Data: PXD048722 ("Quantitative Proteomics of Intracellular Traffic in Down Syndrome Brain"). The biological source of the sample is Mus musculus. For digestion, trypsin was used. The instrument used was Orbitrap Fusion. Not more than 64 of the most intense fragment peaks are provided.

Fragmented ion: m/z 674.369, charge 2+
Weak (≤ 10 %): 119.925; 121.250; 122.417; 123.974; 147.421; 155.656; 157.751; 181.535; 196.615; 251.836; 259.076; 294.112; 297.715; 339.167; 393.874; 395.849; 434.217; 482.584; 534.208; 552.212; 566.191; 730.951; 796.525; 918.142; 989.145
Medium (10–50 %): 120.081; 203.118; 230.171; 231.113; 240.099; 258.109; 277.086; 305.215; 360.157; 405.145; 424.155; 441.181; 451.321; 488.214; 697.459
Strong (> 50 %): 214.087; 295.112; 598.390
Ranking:
1) FM[Oxidation]EQVVFK[TMTpro], 0.99
PTMs: oxidation on M2 and a TMTpro tag on K8; Chemical formula: C57[13C]7H99N11[15N]2O16S; Intensity explained: 59%; Bonds covered: 6 of 7; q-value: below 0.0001; Protein: Actin-related protein 3B (Actr3b, Q641P0); Residues: 92-99; Protein's organism: Mus musculus; Neutral mass: 1346.723 Da; Order not shown by the fragments: F1-M2
Peak annotations:
  598.390 y2
  295.112 b2
  451.321 y1
  697.459 y3
  120.081 immonium F
  424.155 b3
  277.086 internal-M[Oxidation]E
  240.099 internal-EQ-H2O
  258.109 internal-EQ
  231.113 b2-CH4SO
  488.214 b4-CH4SO
  360.157 b3-CH4SO
  305.215 whole tag
  405.145 internal-M[Oxidation]EQ
  259.076 internal-M[Oxidation]E-H2O
  534.208 b4-H2O
  796.525 y4
  552.212 b4